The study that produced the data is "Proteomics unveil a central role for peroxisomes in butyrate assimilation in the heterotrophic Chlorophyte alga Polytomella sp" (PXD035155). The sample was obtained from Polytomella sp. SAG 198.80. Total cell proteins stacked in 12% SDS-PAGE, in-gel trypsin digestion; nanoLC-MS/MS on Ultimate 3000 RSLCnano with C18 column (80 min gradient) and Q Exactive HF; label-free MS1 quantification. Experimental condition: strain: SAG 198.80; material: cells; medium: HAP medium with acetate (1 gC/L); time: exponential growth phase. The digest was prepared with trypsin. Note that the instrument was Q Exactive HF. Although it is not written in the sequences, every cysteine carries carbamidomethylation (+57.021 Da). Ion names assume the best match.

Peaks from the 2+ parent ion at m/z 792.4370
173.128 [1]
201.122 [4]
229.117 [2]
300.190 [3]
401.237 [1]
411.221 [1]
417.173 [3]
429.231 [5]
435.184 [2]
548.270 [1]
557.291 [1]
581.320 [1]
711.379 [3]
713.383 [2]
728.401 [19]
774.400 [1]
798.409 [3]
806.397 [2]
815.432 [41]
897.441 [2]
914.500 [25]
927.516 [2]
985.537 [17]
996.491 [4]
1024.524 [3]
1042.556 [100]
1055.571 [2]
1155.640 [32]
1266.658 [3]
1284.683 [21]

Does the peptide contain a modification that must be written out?
No, there is none to report.

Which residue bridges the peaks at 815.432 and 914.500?
Observed difference: 99.068. Matching residue: valine (V). Residue mass: 99.068.

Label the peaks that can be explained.
ion	m/z
y6	728.401
y7 +S	815.432
y8 +V	914.500
y9 +A	985.537
y10 +G	1042.556
y11 +I	1155.640
y12 +E	1284.683
b2 +SL	201.122
b3 +V	300.190
b4 +E	429.231
y6-NH3	711.379
y7-NH3	798.409
b4-H2O	411.221
a2	173.128
a4	401.237
internal VE	229.117

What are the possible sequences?
SLVEIGAVSPSQLQR, almost certain

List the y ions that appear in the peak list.
y6, y7, y8, y9, y10, y11 and y12.

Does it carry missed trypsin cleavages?
There are none.